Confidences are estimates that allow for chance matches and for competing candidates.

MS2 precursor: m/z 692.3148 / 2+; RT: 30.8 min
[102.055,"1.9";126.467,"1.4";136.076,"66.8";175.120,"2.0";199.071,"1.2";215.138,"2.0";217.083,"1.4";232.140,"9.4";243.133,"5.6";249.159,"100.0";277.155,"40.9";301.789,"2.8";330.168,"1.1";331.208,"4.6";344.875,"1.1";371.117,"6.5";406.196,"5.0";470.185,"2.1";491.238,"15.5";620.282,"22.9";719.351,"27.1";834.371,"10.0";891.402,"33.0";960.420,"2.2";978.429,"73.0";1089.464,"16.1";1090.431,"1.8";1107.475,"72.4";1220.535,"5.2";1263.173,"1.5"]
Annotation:
249.16: a2
978.43: y9
1107.48: y10
136.08: Y immonium
277.16: b2
891.40: y8
719.35: y6
620.28: y5
1089.46: y10-H2O
491.24: y4
834.37: y7
232.14: y2
243.13: LE internal
406.20: b3
331.21: y3
960.42: y9-H2O
175.12: y1
215.14: LE-CO internal
102.06: E immonium
217.08: ES internal
199.07: ES-H2O internal
330.17: LES internal
Best match: YLESGDVEC(+57.02)VGR (99%)
PTMs: carbamidomethylation on C9
Chemical formula: C57H90N16O22S
Precursor mass error: +1.0 ppm
Share of listed intensity explained: 96%
Backbone bonds with an ion: 10 of 11
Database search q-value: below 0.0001
Neutral mass: 1382.615 Da

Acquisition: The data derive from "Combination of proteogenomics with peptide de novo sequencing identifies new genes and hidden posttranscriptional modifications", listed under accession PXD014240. The origin of the sample is Sordaria macrospora. Sample conditions: strain: R19027 (wild type); genotype: wild type; genome: PRJNA391581; material: mycelium; time: 7 days; medium: BMM liquid medium; method: trypsin digestion, pH 8. enzyme=trypsin.